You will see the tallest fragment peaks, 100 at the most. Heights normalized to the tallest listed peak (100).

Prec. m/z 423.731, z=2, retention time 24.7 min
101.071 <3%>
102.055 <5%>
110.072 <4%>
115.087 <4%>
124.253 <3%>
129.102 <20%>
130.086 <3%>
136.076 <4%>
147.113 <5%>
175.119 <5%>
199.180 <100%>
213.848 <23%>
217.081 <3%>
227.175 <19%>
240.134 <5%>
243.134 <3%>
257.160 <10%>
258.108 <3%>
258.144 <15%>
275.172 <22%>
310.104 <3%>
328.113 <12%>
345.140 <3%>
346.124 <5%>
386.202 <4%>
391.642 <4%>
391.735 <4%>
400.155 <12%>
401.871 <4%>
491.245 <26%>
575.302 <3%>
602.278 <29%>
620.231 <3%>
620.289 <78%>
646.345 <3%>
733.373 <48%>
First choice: IIESEQK 0.98
Bond coverage: 5 of 6; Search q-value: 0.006; Protein: Cytospin-A (Specc1l, Q2KN98); Location: 548-554; Measured neutral mass: 845.447 Da; Residues the ladder does not order: S4-E5
Peak labels:
- y1, 147.113
- y2, 275.172
- y4, 491.245
- y5, 620.289
- y6, 733.373
- b2, 227.175
- y1-H2O, 129.102
- y1-NH3, 130.086
- y2-H2O, 257.160
- y2-NH3, 258.144
- y3-H2O, 386.202
- y5-H2O, 602.278
- a2, 199.180
- internal ES, 217.081
- internal IE, 243.134
- internal EQ, 258.108
- internal ESE-H2O, 328.113
- internal SEQ, 345.140
- internal ESE, 346.124
- immonium Q, 101.071
- immonium E, 102.055

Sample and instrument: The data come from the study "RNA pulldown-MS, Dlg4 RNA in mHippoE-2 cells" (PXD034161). Source organism: Mus musculus. Sample details: strain: mHippoE-2; material: hippocampal cell line lysate; extract: RNA pulldown, streptavidin-agarose, biotin elution. Protein cleavage by trypsin. Acquisition was done on Q Exactive HF.